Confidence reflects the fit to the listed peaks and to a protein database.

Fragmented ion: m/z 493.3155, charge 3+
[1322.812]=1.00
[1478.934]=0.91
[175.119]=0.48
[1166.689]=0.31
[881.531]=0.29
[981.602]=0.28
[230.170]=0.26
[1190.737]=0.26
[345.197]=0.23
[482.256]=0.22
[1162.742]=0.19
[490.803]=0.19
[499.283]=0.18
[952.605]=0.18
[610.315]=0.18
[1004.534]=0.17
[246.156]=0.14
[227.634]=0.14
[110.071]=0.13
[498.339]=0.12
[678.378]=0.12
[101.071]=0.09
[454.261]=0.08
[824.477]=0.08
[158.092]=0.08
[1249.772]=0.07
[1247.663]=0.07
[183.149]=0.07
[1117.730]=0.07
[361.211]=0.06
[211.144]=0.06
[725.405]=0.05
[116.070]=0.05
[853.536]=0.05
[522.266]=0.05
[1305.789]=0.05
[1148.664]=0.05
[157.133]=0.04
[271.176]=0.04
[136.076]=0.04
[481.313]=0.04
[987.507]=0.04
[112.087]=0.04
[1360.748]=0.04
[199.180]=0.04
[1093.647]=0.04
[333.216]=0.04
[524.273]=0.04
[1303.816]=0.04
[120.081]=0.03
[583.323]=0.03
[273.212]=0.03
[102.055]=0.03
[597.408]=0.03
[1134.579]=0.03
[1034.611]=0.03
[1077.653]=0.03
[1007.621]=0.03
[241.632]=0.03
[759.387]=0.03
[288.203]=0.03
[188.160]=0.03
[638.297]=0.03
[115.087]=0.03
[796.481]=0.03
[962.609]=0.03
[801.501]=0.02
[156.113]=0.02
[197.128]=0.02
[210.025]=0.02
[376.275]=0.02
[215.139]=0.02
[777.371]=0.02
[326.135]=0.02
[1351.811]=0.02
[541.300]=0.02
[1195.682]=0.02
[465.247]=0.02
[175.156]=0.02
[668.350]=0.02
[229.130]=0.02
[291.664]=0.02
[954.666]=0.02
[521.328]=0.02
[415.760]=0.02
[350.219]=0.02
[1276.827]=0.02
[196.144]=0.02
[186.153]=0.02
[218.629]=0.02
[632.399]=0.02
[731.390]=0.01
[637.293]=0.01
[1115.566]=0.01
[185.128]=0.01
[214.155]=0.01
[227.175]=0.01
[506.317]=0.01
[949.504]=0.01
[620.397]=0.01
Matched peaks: none made
Hits: unidentified

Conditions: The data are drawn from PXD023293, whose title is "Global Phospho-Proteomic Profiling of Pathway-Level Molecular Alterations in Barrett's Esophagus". The analysed material came from Homo sapiens. Experimental condition: material: esophageal biopsy; multiplexed: Barrett's esophagus, paired adjacent normal and non-Barrett's control biopsies. Proteins were cut into peptides with trypsin. Spectrometer: Q Exactive HF-X. Multiply charged fragments may be listed at their singly charged m/z, since the data were charge-deconvoluted.